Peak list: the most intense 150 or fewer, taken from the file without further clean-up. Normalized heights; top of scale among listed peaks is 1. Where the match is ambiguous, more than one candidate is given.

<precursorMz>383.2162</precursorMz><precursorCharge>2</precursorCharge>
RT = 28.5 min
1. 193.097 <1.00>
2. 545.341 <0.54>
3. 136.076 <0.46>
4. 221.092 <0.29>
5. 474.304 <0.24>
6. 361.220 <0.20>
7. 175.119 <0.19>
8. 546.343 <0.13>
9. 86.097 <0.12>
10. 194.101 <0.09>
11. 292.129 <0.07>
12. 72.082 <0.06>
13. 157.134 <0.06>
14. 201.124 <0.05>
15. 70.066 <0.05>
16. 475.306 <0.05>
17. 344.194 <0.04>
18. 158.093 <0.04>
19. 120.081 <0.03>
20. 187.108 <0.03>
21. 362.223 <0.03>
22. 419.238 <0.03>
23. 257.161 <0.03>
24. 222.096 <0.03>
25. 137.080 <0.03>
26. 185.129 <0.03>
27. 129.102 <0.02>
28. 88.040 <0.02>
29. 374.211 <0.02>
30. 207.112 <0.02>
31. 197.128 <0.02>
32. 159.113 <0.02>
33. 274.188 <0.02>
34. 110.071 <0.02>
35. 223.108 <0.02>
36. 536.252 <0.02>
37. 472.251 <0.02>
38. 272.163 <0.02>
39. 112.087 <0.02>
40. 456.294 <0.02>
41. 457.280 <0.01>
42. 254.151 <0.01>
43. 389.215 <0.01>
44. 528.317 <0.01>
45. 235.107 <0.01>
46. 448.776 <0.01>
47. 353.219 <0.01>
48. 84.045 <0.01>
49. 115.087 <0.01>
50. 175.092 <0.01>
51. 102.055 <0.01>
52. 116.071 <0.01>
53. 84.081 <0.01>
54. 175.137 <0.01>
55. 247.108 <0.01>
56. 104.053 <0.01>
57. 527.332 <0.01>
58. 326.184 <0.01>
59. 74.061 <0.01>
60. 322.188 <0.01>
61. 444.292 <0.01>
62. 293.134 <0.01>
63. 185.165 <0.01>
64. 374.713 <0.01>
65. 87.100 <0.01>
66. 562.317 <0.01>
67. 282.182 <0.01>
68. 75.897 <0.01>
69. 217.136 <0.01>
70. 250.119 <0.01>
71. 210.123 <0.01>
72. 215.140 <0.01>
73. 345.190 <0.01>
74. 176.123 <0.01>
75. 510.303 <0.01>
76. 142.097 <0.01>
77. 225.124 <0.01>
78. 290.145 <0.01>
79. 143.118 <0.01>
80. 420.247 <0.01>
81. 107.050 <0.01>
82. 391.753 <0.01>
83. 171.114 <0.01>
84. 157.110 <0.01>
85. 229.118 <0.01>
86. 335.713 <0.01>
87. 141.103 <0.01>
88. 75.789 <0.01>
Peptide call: GYALSVR [firm]
PTMs: none; Formula: C34H56N10O10; Precursor mass error: -0.3 ppm; Explained intensity: 89%; Source protein: Phenylalanine--tRNA ligase beta subunit (pheT, Q0RFA4); Organism: Frankia alni; Order taken from the database: G1-Y2
Ion assignments:
ion	m/z
immonium V	72.082
immonium L/I	86.097
immonium L/I isotope	87.100
immonium R-NH3	112.087
immonium Y	136.076
immonium Y isotope	137.080
y(1)-H2O+	157.110
internal AL-CO	157.134
y(1)-NH3+	158.093
internal SV-CO	159.113
y(1)+	175.119
y(1)+ isotope	176.123
internal AL	185.129
internal SV	187.108
a(2)+	193.097
a(2)+ isotope	194.101
internal LS	201.124
internal YA-CO	207.112
b(2)+	221.092
b(2)+ isotope	222.096
internal YA	235.107
internal ALS-H2O	254.151
y(2)-NH3+	257.161
internal ALS	272.163
y(2)+	274.188
b(3)+	292.129
b(3)+ isotope	293.134
y(3)-NH3+	344.194
y(3)+	361.220
y(3)+ isotope	362.223
p-H2O++	374.211
p-H2O++ isotope	374.713
y(4)-H2O+	456.294
y(4)-NH3+	457.280
y(4)+	474.304
y(4)+ isotope	475.306
y(5)-H2O+	527.332
y(5)-NH3+	528.317
y(5)+	545.341
y(5)+ isotope	546.343

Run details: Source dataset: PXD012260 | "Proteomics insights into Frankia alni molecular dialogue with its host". Organism: Frankia alni ACN14a. Conditions of this sample: strain: ACN14a. Digestion: trypsin. Mass spectrometer: Q Exactive.